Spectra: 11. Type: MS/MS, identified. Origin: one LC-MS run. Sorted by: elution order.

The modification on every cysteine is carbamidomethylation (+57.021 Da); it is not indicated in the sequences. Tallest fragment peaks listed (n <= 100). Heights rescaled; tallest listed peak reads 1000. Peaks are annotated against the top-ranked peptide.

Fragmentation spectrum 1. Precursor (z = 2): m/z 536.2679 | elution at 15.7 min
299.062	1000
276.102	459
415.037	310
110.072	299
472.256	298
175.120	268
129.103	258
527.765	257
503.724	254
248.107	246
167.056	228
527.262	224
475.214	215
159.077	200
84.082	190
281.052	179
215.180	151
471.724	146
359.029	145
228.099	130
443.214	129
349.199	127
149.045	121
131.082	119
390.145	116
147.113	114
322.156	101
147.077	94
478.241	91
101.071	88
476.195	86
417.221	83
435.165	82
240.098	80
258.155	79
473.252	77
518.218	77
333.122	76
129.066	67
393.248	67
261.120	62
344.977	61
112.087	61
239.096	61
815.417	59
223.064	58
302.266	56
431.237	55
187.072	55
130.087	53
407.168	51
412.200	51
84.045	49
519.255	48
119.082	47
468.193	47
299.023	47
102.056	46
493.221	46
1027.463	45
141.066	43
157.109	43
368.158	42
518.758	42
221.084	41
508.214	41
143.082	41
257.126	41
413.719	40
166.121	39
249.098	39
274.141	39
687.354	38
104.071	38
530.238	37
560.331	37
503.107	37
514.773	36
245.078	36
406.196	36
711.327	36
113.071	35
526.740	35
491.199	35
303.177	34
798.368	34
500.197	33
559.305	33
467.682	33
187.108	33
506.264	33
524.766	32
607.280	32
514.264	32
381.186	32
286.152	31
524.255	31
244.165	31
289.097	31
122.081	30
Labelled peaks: [(175.120, "y1"), (303.177, "y2"), (431.237, "y3"), (559.305, "y4"), (687.354, "y5"), (815.417, "y6"), (257.126, "b2"), (157.109, "y1-H2O"), (286.152, "y2-NH3"), (240.098, "b2-NH3"), (368.158, "b3-NH3"), (101.071, "a1"), (527.262, "precursor-H2O++"), (527.765, "precursor-NH3++"), (84.045, "Imm-Q-NH3"), (112.087, "Imm-R-NH3")]
Suggested sequence: QQQQQQQR
Assignment confidence: 90%

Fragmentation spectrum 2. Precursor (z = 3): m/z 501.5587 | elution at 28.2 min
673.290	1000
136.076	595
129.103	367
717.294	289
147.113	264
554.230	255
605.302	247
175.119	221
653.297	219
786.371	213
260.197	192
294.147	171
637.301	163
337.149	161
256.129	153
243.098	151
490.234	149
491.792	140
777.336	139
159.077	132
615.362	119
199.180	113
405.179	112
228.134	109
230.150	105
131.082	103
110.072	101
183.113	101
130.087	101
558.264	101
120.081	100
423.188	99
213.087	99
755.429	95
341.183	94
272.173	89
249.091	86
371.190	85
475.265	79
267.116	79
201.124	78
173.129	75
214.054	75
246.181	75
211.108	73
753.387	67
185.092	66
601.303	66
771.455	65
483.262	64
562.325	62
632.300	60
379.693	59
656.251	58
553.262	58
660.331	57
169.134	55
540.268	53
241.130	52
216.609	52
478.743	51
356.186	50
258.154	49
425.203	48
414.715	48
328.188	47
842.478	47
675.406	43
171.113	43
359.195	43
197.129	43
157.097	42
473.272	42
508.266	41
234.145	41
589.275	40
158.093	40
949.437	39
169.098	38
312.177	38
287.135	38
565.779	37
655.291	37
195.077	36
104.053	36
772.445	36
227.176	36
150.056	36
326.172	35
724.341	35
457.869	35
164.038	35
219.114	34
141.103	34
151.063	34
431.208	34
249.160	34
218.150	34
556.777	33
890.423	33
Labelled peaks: [(147.113, "y1"), (294.147, "y2"), (423.188, "y3"), (554.230, "y4"), (717.294, "y5"), (258.154, "b2"), (558.264, "b5"), (673.290, "b6"), (337.149, "b6++"), (786.371, "b7"), (949.437, "b8"), (129.103, "y1-H2O"), (130.087, "y1-NH3"), (230.150, "y2-CH4SO"), (359.195, "y3-CH4SO"), (405.179, "y3-H2O"), (490.234, "y4-CH4SO"), (653.297, "y5-CH4SO"), (241.130, "b2-NH3"), (104.053, "Imm-M"), (136.076, "Imm-Y")]
Suggested sequence: TREGNDLYMEM[Oxidation]K
Assignment confidence: 99%

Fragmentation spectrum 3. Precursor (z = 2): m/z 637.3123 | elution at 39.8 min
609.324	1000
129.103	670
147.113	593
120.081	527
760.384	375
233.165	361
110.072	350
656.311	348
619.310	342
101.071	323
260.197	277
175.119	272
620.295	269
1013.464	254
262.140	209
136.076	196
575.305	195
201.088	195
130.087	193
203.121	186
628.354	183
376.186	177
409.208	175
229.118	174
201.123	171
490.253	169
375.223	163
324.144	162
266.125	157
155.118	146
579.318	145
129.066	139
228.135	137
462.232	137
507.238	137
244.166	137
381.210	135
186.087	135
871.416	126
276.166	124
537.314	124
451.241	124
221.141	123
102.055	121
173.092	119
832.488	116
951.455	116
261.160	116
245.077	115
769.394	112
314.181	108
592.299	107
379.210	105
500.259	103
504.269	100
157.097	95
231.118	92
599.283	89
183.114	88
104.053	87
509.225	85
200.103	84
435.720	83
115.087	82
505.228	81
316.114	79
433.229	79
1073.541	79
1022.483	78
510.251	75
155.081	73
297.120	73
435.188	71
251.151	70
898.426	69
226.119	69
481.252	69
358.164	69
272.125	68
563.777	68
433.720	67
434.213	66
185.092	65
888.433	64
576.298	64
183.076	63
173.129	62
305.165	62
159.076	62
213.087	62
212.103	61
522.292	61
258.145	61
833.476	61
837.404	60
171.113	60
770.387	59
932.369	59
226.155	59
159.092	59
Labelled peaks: [(175.119, "y1"), (276.166, "y2"), (462.232, "y4"), (656.311, "y6"), (769.394, "y7"), (1013.464, "y9"), (507.238, "y9++"), (563.777, "y10++"), (261.160, "b2"), (376.186, "b3"), (505.228, "b4"), (233.165, "a2"), (102.055, "Imm-E"), (110.072, "Imm-H"), (120.081, "Imm-F")]
Suggested sequence: FLDEIGHGETR
Assignment confidence: 99%

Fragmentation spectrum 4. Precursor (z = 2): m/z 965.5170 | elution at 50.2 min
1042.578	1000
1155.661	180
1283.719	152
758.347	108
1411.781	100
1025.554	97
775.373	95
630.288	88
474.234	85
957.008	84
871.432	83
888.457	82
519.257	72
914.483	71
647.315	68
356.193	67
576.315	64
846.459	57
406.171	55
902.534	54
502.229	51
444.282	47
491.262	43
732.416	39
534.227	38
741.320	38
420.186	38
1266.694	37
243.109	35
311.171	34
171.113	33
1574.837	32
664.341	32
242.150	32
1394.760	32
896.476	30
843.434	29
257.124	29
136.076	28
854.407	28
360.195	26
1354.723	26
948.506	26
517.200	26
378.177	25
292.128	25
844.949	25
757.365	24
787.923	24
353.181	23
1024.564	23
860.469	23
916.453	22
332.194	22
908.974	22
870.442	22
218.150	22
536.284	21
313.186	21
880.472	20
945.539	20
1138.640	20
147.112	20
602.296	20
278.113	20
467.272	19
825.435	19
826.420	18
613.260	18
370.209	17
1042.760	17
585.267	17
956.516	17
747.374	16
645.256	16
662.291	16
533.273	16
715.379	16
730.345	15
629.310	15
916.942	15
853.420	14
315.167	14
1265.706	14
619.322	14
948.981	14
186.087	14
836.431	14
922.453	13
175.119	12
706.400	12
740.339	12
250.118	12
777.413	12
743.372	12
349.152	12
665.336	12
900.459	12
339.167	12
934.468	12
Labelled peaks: [(147.112, "y1"), (218.150, "y2"), (332.194, "y3"), (576.315, "y5"), (732.416, "y6"), (846.459, "y7"), (1042.578, "y9"), (1155.661, "y10"), (1283.719, "y11"), (1411.781, "y12"), (706.400, "y12++"), (1574.837, "y13"), (787.923, "y13++"), (844.949, "y14++"), (880.472, "y15++"), (908.974, "y16++"), (171.113, "b2"), (242.150, "b3"), (356.193, "b4"), (519.257, "b5"), (647.315, "b6"), (775.373, "b7"), (888.457, "b8"), (1354.723, "b12"), (315.167, "y3-NH3"), (1025.554, "y9-NH3"), (1138.640, "y10-NH3"), (1266.694, "y11-NH3"), (1394.760, "y12-NH3"), (836.431, "y14-NH3++"), (900.459, "y16-NH3++"), (339.167, "b4-NH3"), (502.229, "b5-NH3"), (629.310, "b6-H2O"), (630.288, "b6-NH3"), (757.365, "b7-H2O"), (758.347, "b7-NH3"), (870.442, "b8-H2O"), (871.432, "b8-NH3"), (491.262, "a5"), (619.322, "a6"), (747.374, "a7"), (860.469, "a8"), (956.516, "precursor-H2O++"), (957.008, "precursor-NH3++"), (186.087, "internal AN"), (243.109, "internal GAN"), (250.118, "internal NY-CO"), (257.124, "internal QQ"), (278.113, "internal NY"), (292.128, "internal YQ"), (311.171, "internal PVN"), (349.152, "internal ANY"), (370.209, "internal QQI"), (406.171, "internal NYQ"), (420.186, "internal YQQ"), (467.272, "internal PVNR"), (533.273, "internal YQQI"), (534.227, "internal NYQQ"), (136.076, "Imm-Y")]
Suggested sequence: LGANYQQIPVNRPFNAK
Assignment confidence: 99%

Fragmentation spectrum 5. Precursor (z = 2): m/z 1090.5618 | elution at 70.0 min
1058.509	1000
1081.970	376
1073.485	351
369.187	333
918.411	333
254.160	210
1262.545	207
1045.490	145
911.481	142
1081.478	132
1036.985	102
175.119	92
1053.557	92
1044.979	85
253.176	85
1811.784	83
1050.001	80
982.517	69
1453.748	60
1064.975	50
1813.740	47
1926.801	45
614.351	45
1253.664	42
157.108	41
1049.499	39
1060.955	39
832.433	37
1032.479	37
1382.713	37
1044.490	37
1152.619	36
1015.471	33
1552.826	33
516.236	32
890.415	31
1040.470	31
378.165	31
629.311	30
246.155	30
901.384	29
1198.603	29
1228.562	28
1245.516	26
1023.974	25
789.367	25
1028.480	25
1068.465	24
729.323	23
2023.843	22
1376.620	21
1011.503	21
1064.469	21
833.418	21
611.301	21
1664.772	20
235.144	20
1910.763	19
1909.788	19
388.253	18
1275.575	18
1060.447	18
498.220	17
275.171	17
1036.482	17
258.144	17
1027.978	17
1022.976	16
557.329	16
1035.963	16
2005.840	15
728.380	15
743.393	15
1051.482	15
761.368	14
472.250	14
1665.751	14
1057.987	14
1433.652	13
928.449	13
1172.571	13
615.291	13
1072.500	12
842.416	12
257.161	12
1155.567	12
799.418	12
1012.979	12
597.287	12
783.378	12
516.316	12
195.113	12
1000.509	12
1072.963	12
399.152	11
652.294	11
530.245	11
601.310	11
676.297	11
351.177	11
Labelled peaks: [(275.171, "y2"), (388.253, "y3"), (516.316, "y4"), (472.250, "b4"), (832.433, "b7"), (1000.509, "b9"), (783.378, "b14++"), (257.161, "y2-H2O"), (258.144, "y2-NH3"), (911.481, "b8-H2O"), (982.517, "b9-H2O")]
Suggested sequence: VRTDVNFPAGFM[Oxidation]DVVQIQK
Assignment confidence: 90%

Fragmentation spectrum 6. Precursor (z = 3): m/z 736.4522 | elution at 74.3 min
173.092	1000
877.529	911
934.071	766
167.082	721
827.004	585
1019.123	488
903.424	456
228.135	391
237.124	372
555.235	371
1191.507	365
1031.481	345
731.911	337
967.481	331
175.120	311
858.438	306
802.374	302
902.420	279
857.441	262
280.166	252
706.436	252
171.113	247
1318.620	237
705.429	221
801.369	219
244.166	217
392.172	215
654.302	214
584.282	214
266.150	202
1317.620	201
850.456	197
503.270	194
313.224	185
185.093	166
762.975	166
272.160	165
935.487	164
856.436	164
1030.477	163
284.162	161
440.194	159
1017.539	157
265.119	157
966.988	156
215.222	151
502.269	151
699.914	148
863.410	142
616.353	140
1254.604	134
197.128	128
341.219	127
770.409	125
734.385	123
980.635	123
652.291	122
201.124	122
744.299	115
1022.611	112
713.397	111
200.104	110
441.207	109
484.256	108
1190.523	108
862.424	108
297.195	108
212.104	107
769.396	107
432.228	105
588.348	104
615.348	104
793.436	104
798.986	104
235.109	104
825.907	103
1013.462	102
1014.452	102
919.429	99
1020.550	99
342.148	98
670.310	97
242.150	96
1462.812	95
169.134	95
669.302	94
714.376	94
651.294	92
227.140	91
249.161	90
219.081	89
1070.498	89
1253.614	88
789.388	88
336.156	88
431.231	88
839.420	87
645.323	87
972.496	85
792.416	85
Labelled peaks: [(175.120, "y1"), (980.635, "y9"), (706.436, "y12++"), (762.975, "y13++"), (827.004, "y15++"), (877.529, "y16++"), (934.071, "y17++"), (1019.123, "y19++"), (171.113, "b2"), (228.135, "b3"), (341.219, "b4"), (313.224, "a4"), (242.150, "internal GAL"), (272.160, "internal LTG")]
Suggested sequence: AVGLLTGALFQRPPLISAVKR
Assignment confidence: 90%

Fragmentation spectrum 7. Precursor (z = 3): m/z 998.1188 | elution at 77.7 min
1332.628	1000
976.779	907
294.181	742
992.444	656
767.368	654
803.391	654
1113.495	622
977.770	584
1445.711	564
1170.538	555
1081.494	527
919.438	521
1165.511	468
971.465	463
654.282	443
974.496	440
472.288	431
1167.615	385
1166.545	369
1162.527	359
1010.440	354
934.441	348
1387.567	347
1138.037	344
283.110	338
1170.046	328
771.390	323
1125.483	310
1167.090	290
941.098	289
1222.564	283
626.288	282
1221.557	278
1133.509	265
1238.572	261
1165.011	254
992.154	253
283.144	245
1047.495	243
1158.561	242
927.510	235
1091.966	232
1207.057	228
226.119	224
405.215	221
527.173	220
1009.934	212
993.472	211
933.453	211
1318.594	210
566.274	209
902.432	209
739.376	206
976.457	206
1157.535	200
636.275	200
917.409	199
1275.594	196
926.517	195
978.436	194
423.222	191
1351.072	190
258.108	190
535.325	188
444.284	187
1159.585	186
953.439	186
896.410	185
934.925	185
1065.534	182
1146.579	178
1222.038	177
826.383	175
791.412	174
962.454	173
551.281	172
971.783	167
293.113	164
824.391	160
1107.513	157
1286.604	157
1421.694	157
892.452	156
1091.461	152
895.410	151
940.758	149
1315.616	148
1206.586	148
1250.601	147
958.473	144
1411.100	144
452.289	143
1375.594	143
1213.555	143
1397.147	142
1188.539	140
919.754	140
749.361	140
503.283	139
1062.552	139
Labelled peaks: [(294.181, "y2"), (423.222, "y3"), (551.281, "y4"), (974.496, "y7"), (803.391, "y12++"), (934.441, "y14++"), (1113.495, "y18++"), (1170.046, "y19++"), (1238.572, "y20++"), (940.758, "y24+++"), (654.282, "b7"), (767.368, "b8"), (824.391, "b9"), (1010.440, "b11"), (1125.483, "b12"), (1387.567, "b14"), (1009.934, "b19++"), (1091.461, "b20++"), (1165.011, "b21++"), (1221.557, "b22++"), (405.215, "y3-H2O"), (1318.594, "y10-NH3"), (771.390, "y12-CH4SO++"), (1081.494, "y18-CH4SO++"), (1138.037, "y19-CH4SO++"), (226.119, "b3-H2O"), (283.144, "b4-H2O"), (636.275, "b7-H2O"), (749.361, "b8-H2O"), (626.288, "a7"), (739.376, "a8"), (992.444, "precursor-NH3+++"), (941.098, "y24+++ M+1"), (1091.966, "b20++ M+1"), (1165.511, "b21++ M+1"), (1170.538, "y19++ M+1")]
Suggested sequence: ATAGDTHLGGEDFDNRM[Oxidation]VDYFLQEFK
Assignment confidence: 99%

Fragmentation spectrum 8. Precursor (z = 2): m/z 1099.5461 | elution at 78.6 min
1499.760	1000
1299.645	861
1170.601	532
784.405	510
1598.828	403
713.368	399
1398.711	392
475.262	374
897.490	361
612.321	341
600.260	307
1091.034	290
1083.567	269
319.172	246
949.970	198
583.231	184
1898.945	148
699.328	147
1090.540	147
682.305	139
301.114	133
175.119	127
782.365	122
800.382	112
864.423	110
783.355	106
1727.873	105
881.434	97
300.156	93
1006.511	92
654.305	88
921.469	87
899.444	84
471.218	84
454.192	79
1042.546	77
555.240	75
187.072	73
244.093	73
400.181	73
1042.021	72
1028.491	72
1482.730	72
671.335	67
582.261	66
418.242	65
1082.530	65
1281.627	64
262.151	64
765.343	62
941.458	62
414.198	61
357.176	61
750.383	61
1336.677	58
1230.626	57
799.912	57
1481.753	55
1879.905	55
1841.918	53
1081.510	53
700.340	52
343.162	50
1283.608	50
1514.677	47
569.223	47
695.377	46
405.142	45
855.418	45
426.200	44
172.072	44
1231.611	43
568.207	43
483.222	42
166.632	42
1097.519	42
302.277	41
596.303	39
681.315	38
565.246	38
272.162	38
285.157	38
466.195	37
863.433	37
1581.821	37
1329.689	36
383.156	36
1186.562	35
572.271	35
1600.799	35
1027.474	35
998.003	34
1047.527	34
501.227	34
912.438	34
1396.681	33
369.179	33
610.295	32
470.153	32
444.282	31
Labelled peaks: [(175.119, "y1"), (262.151, "y2"), (319.172, "y3"), (418.242, "y4"), (475.262, "y5"), (612.321, "y6"), (713.368, "y7"), (784.405, "y8"), (897.490, "y9"), (1083.567, "y10"), (1170.601, "y11"), (1299.645, "y12"), (1398.711, "y13"), (1499.760, "y14"), (750.383, "y14++"), (1598.828, "y15"), (799.912, "y15++"), (1727.873, "y16"), (1841.918, "y17"), (921.469, "y17++"), (1898.945, "y18"), (949.970, "y18++"), (1006.511, "y19++"), (1042.021, "y20++"), (187.072, "b2"), (300.156, "b3"), (357.176, "b4"), (471.218, "b5"), (600.260, "b6"), (699.328, "b7"), (800.382, "b8"), (899.444, "b9"), (1028.491, "b10"), (1879.905, "b18"), (1281.627, "y12-H2O"), (1481.753, "y14-H2O"), (1482.730, "y14-NH3"), (941.458, "y18-NH3++"), (998.003, "y19-NH3++"), (454.192, "b5-NH3"), (583.231, "b6-NH3"), (681.315, "b7-H2O"), (682.305, "b7-NH3"), (782.365, "b8-H2O"), (783.355, "b8-NH3"), (881.434, "b9-H2O"), (1097.519, "b11-H2O"), (1396.681, "b13-H2O"), (272.162, "a3"), (572.271, "a6"), (671.335, "a7"), (1090.540, "precursor-H2O++"), (1091.034, "precursor-NH3++"), (172.072, "internal GN"), (244.093, "internal NE"), (285.157, "internal IGN"), (301.114, "internal GNE"), (343.162, "internal NEV"), (400.181, "internal GNEV"), (414.198, "internal IGNE")]
Suggested sequence: DAIGNEVTVESWLATHGVGSR
Assignment confidence: 99%

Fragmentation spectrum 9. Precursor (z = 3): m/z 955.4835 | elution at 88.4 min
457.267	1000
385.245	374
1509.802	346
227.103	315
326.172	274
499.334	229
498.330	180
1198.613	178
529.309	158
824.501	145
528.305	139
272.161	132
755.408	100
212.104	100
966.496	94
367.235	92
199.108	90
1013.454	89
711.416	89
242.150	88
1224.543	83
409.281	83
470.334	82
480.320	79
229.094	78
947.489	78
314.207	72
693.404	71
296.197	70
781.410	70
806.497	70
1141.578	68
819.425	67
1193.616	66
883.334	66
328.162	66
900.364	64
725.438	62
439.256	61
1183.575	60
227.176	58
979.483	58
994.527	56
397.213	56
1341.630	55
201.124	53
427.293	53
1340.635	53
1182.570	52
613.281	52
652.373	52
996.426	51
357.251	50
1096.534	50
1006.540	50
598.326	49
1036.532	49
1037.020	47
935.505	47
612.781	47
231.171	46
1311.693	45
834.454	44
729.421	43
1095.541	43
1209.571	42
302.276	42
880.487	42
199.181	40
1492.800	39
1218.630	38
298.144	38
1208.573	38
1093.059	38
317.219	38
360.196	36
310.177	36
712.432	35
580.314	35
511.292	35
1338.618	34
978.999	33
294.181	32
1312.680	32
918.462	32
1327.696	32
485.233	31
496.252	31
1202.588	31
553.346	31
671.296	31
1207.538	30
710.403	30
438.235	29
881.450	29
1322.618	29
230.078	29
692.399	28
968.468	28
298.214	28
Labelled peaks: [(310.177, "y2"), (438.235, "y3"), (652.373, "y5"), (781.410, "y6"), (880.487, "y7"), (994.527, "y8"), (1141.578, "y9"), (1198.613, "y10"), (1311.693, "y11"), (1509.802, "y13"), (755.408, "y13++"), (242.150, "b2"), (485.233, "b4"), (671.296, "b6"), (900.364, "b8"), (1013.454, "b9"), (883.334, "b8-NH3"), (996.426, "b9-NH3"), (1224.543, "b11-H2O"), (1338.618, "b12-NH3")]
Suggested sequence: LQNEADDNIQTIPTIGFNVETLQYK
Assignment confidence: 99%

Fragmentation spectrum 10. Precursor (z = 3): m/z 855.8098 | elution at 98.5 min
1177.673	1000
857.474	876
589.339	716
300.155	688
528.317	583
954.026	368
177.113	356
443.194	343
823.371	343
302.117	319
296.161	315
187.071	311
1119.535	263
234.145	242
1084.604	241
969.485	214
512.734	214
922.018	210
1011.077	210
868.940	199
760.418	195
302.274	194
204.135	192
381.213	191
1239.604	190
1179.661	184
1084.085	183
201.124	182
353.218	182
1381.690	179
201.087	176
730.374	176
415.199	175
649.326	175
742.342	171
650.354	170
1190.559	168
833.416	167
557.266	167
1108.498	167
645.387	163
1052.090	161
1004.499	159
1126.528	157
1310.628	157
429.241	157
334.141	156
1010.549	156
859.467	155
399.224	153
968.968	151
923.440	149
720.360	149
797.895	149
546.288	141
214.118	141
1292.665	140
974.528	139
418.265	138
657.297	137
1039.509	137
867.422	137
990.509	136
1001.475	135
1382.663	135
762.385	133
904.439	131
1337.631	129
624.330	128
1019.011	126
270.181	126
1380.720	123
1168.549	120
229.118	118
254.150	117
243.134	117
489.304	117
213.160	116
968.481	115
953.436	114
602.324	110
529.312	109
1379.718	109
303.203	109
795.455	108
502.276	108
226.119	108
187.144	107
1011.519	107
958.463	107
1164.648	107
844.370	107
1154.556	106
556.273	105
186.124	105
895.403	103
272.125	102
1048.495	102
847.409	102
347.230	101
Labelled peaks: [(204.135, "y2"), (303.203, "y3"), (528.317, "y6"), (1177.673, "y12"), (589.339, "y12++"), (795.455, "y16++"), (954.026, "y19++"), (187.071, "b2"), (300.155, "b3"), (399.224, "b4"), (546.288, "b5"), (186.124, "y2-H2O"), (381.213, "b4-H2O"), (226.119, "internal PGA"), (254.150, "internal VPG"), (270.181, "internal GLV")]
Suggested sequence: EGLVFLGLM[Oxidation]ALIDPPREAVPGAVGK
Assignment confidence: 90%

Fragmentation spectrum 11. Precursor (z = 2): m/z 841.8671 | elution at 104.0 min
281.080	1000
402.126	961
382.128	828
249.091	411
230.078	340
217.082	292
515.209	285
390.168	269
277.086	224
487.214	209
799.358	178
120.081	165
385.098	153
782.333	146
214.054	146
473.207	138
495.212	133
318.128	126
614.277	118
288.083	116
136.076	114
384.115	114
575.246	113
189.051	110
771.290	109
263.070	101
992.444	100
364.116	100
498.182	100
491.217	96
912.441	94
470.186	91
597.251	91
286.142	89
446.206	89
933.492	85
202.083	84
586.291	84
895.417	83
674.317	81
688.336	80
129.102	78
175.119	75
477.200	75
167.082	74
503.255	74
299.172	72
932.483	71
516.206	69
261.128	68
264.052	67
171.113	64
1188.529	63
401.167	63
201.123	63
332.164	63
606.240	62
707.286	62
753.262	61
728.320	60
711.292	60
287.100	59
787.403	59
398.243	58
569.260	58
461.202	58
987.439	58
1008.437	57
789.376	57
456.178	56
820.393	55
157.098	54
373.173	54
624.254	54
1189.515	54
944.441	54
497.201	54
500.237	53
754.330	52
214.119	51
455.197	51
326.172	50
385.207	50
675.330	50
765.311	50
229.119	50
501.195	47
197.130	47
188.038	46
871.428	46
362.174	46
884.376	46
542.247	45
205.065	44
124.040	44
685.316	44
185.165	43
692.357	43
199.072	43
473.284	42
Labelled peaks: [(281.080, "y2"), (382.128, "y3"), (495.212, "y4"), (624.254, "y5"), (771.290, "y6"), (884.376, "y7"), (230.078, "b2"), (287.100, "b3"), (402.126, "b4"), (515.209, "b5"), (614.277, "b6"), (728.320, "b7"), (799.358, "b8"), (912.441, "b9"), (1188.529, "b11"), (217.082, "y2-CH4SO"), (263.070, "y2-H2O"), (318.128, "y3-CH4SO"), (364.116, "y3-H2O"), (477.200, "y4-H2O"), (606.240, "y5-H2O"), (384.115, "b4-H2O"), (385.098, "b4-NH3"), (497.201, "b5-H2O"), (498.182, "b5-NH3"), (597.251, "b6-NH3"), (711.292, "b7-NH3"), (782.333, "b8-NH3"), (895.417, "b9-NH3"), (202.083, "a2"), (487.214, "a5"), (201.123, "internal DI-CO"), (214.119, "internal VN"), (229.119, "internal DI"), (249.091, "internal TM[Oxidation]"), (261.128, "internal IM[Oxidation]"), (277.086, "internal M[Oxidation]E"), (286.142, "internal GDI"), (288.083, "internal DGD"), (299.172, "internal NAI"), (332.164, "internal AIM[Oxidation]"), (362.174, "internal LTM[Oxidation]"), (385.207, "internal GDIV"), (390.168, "internal IM[Oxidation]E"), (398.243, "internal IVNA"), (401.167, "internal DGDI"), (446.206, "internal NAIM[Oxidation]"), (491.217, "internal M[Oxidation]ELT"), (503.255, "internal IM[Oxidation]EL")]
Suggested sequence: NDGDIVNAIM[Oxidation]ELTM[Oxidation]D
Assignment confidence: 99%

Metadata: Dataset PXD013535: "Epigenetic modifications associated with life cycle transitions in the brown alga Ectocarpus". The sample originates from Ectocarpus siliculosus. Conditions of this sample: strain: Ec32; material: histones from isolated nuclei; extract: acid-extracted histones, SDS-PAGE gel band, protease digest. Protease used: trypsin. These are HCD spectra acquired on Q Exactive HF-X.